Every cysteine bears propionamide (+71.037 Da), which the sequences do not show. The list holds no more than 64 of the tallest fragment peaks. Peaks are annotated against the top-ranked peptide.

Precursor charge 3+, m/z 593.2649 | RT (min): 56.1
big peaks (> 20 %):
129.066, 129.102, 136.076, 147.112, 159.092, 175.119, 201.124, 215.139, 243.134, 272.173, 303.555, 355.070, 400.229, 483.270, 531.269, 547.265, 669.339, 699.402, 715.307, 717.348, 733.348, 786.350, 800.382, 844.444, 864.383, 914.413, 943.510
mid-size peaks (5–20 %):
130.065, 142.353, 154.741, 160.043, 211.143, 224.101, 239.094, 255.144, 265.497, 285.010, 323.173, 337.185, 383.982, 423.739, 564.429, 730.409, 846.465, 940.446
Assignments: W immonium (159.09) | y2 (272.17) | y5 (717.35) | y4 (531.27) | y3 (400.23) | y6-CH4SO (800.38) | y6 (864.38) | y1 (175.12) | b10 (914.41) | b8 (715.31) | b9 (786.35) | b4-H2O (337.19) | y2-NH3 (255.14)
Best hit: APSVMN(deam)GGAQM(ox)WMQPR [likely] or APSVMN(deam)GGAQMWM(ox)QPR [long shot] or APSVMN(deam)GGAQMW(ox)MQPR [long shot]
Protein match: Na(+)/H(+) exchange regulatory cofactor NHE-RF3 (PDZK1, Q3T0X8); Residues: 118-133; Neutral mass: 1776.773 Da

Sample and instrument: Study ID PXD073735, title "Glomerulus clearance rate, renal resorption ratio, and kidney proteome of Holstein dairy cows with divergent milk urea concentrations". Organism of origin: Bos taurus. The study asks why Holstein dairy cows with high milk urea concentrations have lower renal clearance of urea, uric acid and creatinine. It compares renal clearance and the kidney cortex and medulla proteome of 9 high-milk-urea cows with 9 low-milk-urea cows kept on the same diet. The sample: strain: German Holstein; material: kidney cortex and medulla; medium: total mixed ration, 15% crude protein. Enzymatic digestion was performed using trypsin. Instrument = Q Exactive HF.